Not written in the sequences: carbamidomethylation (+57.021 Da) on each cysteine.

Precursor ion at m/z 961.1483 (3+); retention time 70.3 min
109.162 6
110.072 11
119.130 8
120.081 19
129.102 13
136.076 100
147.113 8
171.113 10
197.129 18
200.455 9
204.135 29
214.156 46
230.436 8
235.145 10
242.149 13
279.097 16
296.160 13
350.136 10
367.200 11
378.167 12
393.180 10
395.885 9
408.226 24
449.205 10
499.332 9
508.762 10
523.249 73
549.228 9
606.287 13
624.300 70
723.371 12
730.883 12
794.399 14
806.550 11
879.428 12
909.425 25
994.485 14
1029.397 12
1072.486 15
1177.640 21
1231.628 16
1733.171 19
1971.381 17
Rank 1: QIAAVGIHDETLLDYAVYDAVTN[+0.9840]GFGK
Reliability: 90%
Mods: deamidation on N23 | Formula: C130H197N31O43 | Monoisotopic mass: 2880.4182 Da | Error: +1.7 ppm | Intensity explained: 74% | Backbone bonds with an ion: 10 of 26 | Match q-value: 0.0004 | Protein: Nucleotidyl transferase domain-containing protein (TPE_0728, S6A852)
Matched peaks:
110.072  Imm-H
120.081  Imm-F
129.102  y1-H2O
136.076  Imm-Y
147.113  y1
171.113  internal-AV
204.135  y2
214.156  a2
242.149  b2
279.097  internal-DY
296.160  b3-NH3
350.136  internal-DYA
367.200  b4-NH3
378.167  internal-VYD
408.226  y4
449.205  internal-DYAV
508.762  b10-H2O^2+
523.249  y5
606.287  y6-H2O
624.300  y6
723.371  y7
794.399  y8
909.425  y9
1072.486  y10
1231.628  b12-NH3

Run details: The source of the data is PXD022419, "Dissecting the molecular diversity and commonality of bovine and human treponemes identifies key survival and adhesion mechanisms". Conditions of this sample: organism: Treponema pedis; material: cell pellet. Proteolytic enzyme: trypsin. Acquisition was done on Q Exactive.